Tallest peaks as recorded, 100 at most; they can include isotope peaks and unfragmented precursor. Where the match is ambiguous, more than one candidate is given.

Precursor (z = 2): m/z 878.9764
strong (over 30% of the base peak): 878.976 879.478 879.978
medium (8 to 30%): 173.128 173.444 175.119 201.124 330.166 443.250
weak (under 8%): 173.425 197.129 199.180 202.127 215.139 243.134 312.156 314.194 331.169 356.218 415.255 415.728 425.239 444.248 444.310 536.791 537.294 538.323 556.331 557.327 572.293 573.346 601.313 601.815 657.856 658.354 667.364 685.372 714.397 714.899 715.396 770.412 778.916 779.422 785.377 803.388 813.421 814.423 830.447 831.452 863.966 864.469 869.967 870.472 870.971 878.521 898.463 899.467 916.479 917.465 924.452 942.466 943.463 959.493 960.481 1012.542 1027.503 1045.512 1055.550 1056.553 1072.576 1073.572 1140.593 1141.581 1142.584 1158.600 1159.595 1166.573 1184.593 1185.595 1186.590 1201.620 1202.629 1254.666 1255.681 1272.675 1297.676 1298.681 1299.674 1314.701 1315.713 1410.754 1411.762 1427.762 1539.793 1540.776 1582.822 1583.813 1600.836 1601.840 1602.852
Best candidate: SLEILELEQEEIRR, probability 99%
Modifications: none
Monoisotopic mass: 1755.9367 Da
Precursor mass error: +0.9 ppm
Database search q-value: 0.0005
From protein: Tetracycline resistance protein Tn5397 (tetM, Q188V1)
Neutral mass: 1755.938 Da
Order taken from the database: S1-L2, I12-R13
Peaks accounted for: a2 (173.128); y1 (175.119); b2 (201.124); b2 isotope (202.127); int. LE-CO (215.139); int. LE (243.134); b3-H2O (312.156); y2-NH3 (314.194); b3 (330.166); b3 isotope (331.169); int. LEI (356.218); a4 (415.255); b4-H2O (425.239); b4 (443.250); y3 (444.310); y8²⁺ (536.791); y8²⁺ isotope (537.294); b5-H2O (538.323); b5 (556.331); y4 (573.346); y9²⁺ (601.313); y9²⁺ isotope (601.815); y10²⁺ (657.856); y10²⁺ isotope (658.354); b6-H2O (667.364); b6 (685.372); y11²⁺ (714.397); y11²⁺ isotope (714.899); y11²⁺ 2nd isotope (715.396); y12-NH3²⁺ (770.412); y12²⁺ (778.916); y12²⁺ isotope (779.422); y6-NH3 (813.421); y6-NH3 isotope (814.423); y6 (830.447); y6 isotope (831.452); precursor-H2O²⁺ (869.967); precursor-H2O²⁺ isotope (870.472); precursor-H2O²⁺ 2nd isotope (870.971); precursor²⁺ (878.976); precursor²⁺ isotope (879.478); precursor²⁺ 2nd isotope (879.978); y7-NH3 (942.466); y7-NH3 isotope (943.463); y7 (959.493); b9 (1055.550); b9 isotope (1056.553); y8 (1072.576); y8 isotope (1073.572); b10-H2O (1166.573); b10 (1184.593); b10 isotope (1185.595); b10 2nd isotope (1186.590); y9 (1201.620); y9 isotope (1202.629); y10-NH3 (1297.676); y10-NH3 isotope (1298.681); y10-NH3 2nd isotope (1299.674); y10 (1314.701); y10 isotope (1315.713); y11-NH3 (1410.754); y11-NH3 isotope (1411.762); y11 (1427.762); y12-NH3 (1539.793); b13 (1582.822); b13 isotope (1583.813)

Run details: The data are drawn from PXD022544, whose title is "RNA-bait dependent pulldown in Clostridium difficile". Sample origin: Clostridioides difficile 630. The sample: strain: 630; material: cell lysate; extract: RNA-bait pull-down eluate (streptavidin beads). Protease: trypsin. Instrument = Orbitrap Fusion; fragmentation = HCD.